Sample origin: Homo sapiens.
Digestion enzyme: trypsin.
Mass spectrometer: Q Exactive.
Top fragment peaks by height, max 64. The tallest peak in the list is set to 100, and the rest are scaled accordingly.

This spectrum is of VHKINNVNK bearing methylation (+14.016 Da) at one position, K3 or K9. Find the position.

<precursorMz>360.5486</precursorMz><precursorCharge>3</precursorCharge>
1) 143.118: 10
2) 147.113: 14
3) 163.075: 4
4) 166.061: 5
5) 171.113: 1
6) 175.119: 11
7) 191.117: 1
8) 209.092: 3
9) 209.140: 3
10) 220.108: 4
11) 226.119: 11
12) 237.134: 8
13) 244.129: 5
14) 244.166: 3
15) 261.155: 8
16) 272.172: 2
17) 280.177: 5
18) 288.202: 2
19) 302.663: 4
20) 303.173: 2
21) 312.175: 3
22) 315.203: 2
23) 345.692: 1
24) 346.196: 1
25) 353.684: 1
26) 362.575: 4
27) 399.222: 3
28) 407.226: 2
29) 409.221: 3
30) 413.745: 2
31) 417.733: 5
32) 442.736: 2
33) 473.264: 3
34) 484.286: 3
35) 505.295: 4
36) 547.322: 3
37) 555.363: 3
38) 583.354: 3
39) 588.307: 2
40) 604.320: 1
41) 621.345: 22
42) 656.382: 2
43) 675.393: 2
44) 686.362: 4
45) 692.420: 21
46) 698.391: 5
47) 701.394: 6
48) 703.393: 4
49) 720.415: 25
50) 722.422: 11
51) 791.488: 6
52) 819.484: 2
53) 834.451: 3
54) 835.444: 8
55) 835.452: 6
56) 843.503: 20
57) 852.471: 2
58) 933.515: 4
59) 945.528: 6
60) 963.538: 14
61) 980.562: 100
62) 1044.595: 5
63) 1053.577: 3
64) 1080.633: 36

The ion evidence from y1 at 147.113, y2 at 261.155 and b6 at 720.415 matches a modified K3 and not a modification on K9. The answer is K3, corresponding to VHK[+14.0157]INNVNK.

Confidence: 90%
Ion assignments: 147.11 [y1] | 209.14 [a2] | 237.13 [b2] | 244.13 [y2-NH3] | 261.16 [y2] | 280.18 [internal HK[+14.0157]] | 413.75 [y7-NH3(2+)] | 484.29 [internal K[+14.0157]INN] | 588.31 [y5] | 692.42 [a6] | 701.39 [y6] | 703.39 [b6-NH3] | 720.42 [b6] | 791.49 [a7] | 819.48 [b7] | 843.50 [y7] | 963.54 [y8-NH3] | 980.56 [y8]